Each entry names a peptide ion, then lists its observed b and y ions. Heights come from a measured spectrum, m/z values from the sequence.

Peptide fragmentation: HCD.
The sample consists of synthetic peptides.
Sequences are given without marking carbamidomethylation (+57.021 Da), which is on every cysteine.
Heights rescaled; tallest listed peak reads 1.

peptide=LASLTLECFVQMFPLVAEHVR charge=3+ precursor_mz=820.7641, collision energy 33
175.119	0.05 y1
185.128	0.18 b2
272.160	0.11 b3
411.246	0.09 y3
460.769	0.09 y8 2+
540.289	0.05 y4
611.326	0.22 y5
710.394	0.22 y6
823.478	0.06 y7
920.531	1.00 y8
1067.600	0.27 y9
1198.640	0.13 y10
1326.699	0.17 y11
1425.767	0.04 y12

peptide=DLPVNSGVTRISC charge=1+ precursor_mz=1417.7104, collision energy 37
179.048	0.07 y1
266.081	0.09 y2
326.171	0.26 b3
379.165	0.08 y3
535.266	0.07 y4
636.313	0.07 y5
792.403	0.13 y7
879.435	0.08 y8
1039.553	0.18 b10
1189.599	0.19 y11
1239.669	0.10 b12
1302.683	1.00 y12

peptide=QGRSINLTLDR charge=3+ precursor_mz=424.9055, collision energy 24
175.119	0.15 y1
202.119	0.03 y3 2+
215.114	0.01 b4 2+
252.642	0.07 y4 2+
271.656	0.02 b5 2+
290.146	0.16 y2
309.184	0.03 y5 2+
328.677	0.14 b6 2+
342.188	0.01 b3
366.206	0.01 y6 2+
385.219	0.06 b7 2+
403.230	0.80 y3
429.220	0.04 b4
435.743	0.03 b8 2+
504.278	1.00 y4
542.305	0.11 b5
544.315	0.01 y9 2+
572.825	0.17 y10 2+
617.362	0.28 y5
656.347	0.32 b6
731.405	0.09 y6
769.432	0.08 b7
870.479	0.01 b8

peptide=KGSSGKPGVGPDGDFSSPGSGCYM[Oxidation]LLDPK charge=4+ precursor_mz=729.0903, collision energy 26
137.081	0.01 b3 2+
147.113	0.04 y1
186.124	0.02 b2
244.166	1.00 y2
273.156	0.01 b3
359.193	0.22 y3
360.188	0.05 b4
366.702	0.01 y6 2+
399.727	0.01 b9 2+
413.870	0.01 b14 3+
417.209	0.01 b5
428.238	0.01 b10 2+
448.233	0.02 y7 2+
462.893	0.01 b15 3+
472.277	0.04 y4
491.904	0.01 b16 3+
528.249	0.03 y8 2+
534.278	0.05 b12 2+
545.304	0.04 b6
556.759	0.02 y9 2+
562.788	0.01 b13 2+
572.273	0.02 b19 3+
585.361	0.06 y5
600.275	0.03 y10 2+
601.283	0.02 b20 3+
620.290	0.22 b21 3+
620.302	0.22 b14 2+
673.634	0.02 b22 3+
677.312	0.43 y12 2+
693.836	0.11 b15 2+
720.828	0.07 y13 2+
727.988	0.02 b23 3+
732.396	0.06 y6
737.352	0.15 b16 2+
777.000	0.05 b24 3+
780.868	0.54 b17 2+
798.447	0.02 b9
814.695	0.01 b25 3+
829.394	0.01 b18 2+
857.905	0.07 b19 2+
895.459	0.08 y7
901.421	0.05 b20 2+
929.932	0.03 b21 2+
1009.947	0.05 b22 2+
1055.490	0.03 y8
1067.548	0.01 b12
1091.479	0.04 b23 2+
1112.511	0.07 y9
1164.997	0.04 b24 2+
1199.543	0.02 y10
1221.539	0.02 b25 2+
1256.565	0.04 y11
1335.594	0.01 b27 2+
1353.618	0.04 y12

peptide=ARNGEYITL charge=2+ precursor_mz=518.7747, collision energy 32
132.102	0.29 y1
228.146	0.02 b2
233.150	0.79 y2
264.630	0.01 b5 2+
342.188	0.04 b3
346.162	0.04 b6 2+
399.210	0.01 b4
402.704	0.01 b7 2+
453.227	0.18 b8 2+
528.253	0.41 b5
691.316	1.00 b6
804.400	0.78 b7
905.448	0.17 b8

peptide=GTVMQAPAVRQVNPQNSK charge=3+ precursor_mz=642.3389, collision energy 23
159.076	0.04 b2
258.145	0.11 b3
389.185	0.10 b4
517.244	0.06 b5
535.789	0.04 y9 2+
573.299	0.04 y5
585.323	0.01 y10 2+
588.281	0.09 b6
619.837	0.01 b12 2+
620.841	0.01 y11 2+
669.368	0.83 y12 2+
687.342	0.04 y6
704.886	0.80 y13 2+
768.916	1.00 y14 2+
786.410	0.01 y7
834.436	0.82 y15 2+
855.439	0.04 b9
883.970	0.16 y16 2+

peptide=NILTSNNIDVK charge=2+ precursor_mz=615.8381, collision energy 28
147.113	0.03 y1
228.134	0.52 b2
246.181	0.07 y2
341.218	0.19 b3
361.208	0.06 y3
395.209	0.01 y7 2+
442.266	0.04 b4
445.733	0.01 y8 2+
474.292	0.02 y4
502.275	0.04 y9 2+
558.817	0.01 y10 2+
588.335	0.02 y5
643.341	0.02 b6
702.378	0.06 y6
789.410	0.26 y7
890.458	0.68 y8
1003.542	1.00 y9

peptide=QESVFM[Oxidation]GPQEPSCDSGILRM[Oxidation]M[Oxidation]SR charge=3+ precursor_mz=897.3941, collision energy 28
175.119	0.05 y1
258.108	0.21 b2
345.140	0.13 b3
444.209	0.05 b4
541.776	0.14 y9 2+
679.305	0.04 y11 2+
722.821	0.02 y12 2+
771.347	0.66 y13 2+
835.868	0.13 y14 2+
892.387	0.39 b8
899.898	0.05 y15 2+
948.424	0.44 y16 2+
976.935	1.00 y17 2+
1050.453	0.34 y18 2+
1082.545	0.06 y9
1123.987	0.31 y19 2+
1141.498	0.08 b20 2+
1173.521	0.05 y20 2+
1217.037	0.15 y21 2+

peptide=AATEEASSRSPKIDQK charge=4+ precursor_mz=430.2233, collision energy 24
143.081	0.20 b2
147.113	0.02 y1
244.129	0.02 b3
252.145	0.01 y4 2+
275.171	0.21 y2
364.719	0.01 y6 2+
382.547	0.01 y10 3+
390.198	0.07 y3
406.226	0.03 y11 3+
443.565	0.02 b13 3+
449.241	0.11 y12 3+
492.255	0.15 y13 3+
502.214	0.01 b5
503.282	0.02 y4
524.594	0.02 b15 3+
525.937	1.00 y14 3+
529.801	0.02 y9 2+
549.616	0.31 y15 3+
573.317	0.06 y10 2+
608.836	0.13 y11 2+
664.844	0.05 b13 2+
673.357	0.34 y12 2+
728.430	0.01 y6
737.878	0.11 y13 2+
747.316	0.01 b8
788.402	0.01 y14 2+